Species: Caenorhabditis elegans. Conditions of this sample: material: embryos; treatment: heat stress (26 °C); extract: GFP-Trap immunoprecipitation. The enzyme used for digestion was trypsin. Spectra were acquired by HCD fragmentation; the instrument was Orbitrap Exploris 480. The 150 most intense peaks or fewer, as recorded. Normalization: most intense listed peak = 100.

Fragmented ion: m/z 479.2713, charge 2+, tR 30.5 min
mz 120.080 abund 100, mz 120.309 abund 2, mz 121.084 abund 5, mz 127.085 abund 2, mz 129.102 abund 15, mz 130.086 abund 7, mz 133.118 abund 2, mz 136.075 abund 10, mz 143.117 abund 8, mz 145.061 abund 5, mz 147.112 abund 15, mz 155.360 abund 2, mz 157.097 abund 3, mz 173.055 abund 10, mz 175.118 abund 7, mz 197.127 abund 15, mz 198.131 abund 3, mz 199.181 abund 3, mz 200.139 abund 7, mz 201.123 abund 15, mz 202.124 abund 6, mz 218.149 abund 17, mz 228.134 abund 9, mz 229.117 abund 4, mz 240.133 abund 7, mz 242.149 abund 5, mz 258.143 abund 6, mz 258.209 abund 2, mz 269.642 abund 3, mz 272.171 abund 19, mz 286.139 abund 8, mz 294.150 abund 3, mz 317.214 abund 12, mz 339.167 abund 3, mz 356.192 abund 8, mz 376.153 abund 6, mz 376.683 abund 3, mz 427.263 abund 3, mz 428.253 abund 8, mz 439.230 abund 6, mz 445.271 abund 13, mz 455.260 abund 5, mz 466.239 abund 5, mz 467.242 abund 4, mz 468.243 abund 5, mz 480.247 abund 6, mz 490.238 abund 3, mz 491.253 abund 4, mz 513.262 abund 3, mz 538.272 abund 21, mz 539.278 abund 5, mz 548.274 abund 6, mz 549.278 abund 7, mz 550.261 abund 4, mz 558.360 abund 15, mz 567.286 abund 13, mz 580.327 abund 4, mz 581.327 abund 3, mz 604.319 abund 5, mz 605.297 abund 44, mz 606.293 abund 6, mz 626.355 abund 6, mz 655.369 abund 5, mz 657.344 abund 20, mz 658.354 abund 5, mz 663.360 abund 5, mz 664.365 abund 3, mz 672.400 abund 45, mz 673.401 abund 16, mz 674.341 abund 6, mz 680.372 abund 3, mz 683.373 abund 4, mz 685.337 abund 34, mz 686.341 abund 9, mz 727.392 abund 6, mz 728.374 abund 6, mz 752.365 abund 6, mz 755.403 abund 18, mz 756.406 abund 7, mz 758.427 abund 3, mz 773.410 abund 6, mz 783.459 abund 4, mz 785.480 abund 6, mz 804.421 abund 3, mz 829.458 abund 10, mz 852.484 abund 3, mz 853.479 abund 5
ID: DGLNIQVAK
Confidence: very strong, 99%
Elemental formula: C41H72N12O14; Bonds covered: 7 of 8; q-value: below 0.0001; Species: Caenorhabditis elegans; Order not shown by the fragments: D1-G2
What each peak is: {"129.102": "y1-H2O", "130.086": "y1-NH3", "145.061": "a2", "147.112": "y1", "173.055": "b2", "200.139": "y2-H2O", "201.123": "y2-NH3", "218.149": "y2", "258.143": "a3", "286.139": "b3", "317.214": "y3", "356.192": "int NIQ", "427.263": "y4-H2O", "428.253": "y4-NH3", "445.271": "y4", "455.260": "int NIQV", "513.262": "b5", "558.360": "y5", "655.369": "y6-NH3", "672.400": "y6", "673.401": "y6 iso1", "785.480": "y7"}